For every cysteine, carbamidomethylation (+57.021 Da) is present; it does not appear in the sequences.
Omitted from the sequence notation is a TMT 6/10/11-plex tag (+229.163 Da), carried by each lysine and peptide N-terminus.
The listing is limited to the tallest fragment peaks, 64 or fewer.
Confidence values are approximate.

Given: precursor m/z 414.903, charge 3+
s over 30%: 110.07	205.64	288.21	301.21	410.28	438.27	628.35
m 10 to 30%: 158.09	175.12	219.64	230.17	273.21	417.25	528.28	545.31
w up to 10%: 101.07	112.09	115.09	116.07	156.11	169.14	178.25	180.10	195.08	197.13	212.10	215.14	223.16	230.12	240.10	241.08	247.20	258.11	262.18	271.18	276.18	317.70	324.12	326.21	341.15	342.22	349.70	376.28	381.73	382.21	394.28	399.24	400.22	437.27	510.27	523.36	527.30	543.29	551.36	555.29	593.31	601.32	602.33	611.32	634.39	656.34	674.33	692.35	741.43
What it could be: {"AHLM(ox)QELR": "99%"}
Mods: oxidation on M4
Molecular formula: C50[13C]4H92N15[15N]O15S
Cleavages seen: 7 of 7
Protein match: ATP-dependent DNA helicase (Dhaf_1514, B8FP41)
Residues: 461-468
Peptide ends: one end was not made by the enzyme
Order not shown by the fragments: none
Peak assignments:
- 101.07: imm Q
- 110.07: imm H
- 112.09: imm R-NH3
- 158.09: y1-NH3
- 175.12: y1
- 219.64: b2++
- 230.12: internal-QE-CO
- 230.17: intact tag
- 240.10: internal-QE-H2O
- 258.11: internal-QE
- 271.18: y2-NH3
- 273.21: a1
- 276.18: b3++
- 288.21: y2
- 301.21: b1
- 349.70: b4++
- 399.24: y3-H2O
- 400.22: y3-NH3
- 410.28: a2
- 417.25: y3
- 438.27: b2
- 523.36: a3
- 527.30: y4-H2O
- 528.28: y4-NH3
- 545.31: y4
- 551.36: b3
- 628.35: y5-CH4SO
- 634.39: b4-CH4SO
- 674.33: y5-H2O
- 692.35: y5
- 741.43: y6-CH4SO

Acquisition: Taxonomy: Desulfitobacterium hafniense DCB-2. Sample details: strain: DCB-2; material: cells; extract: OFF-Gel peptide fraction; fraction: 09. The proteins were cleaved with trypsin. Recorded with HCD fragmentation (instrument: Orbitrap Fusion Lumos).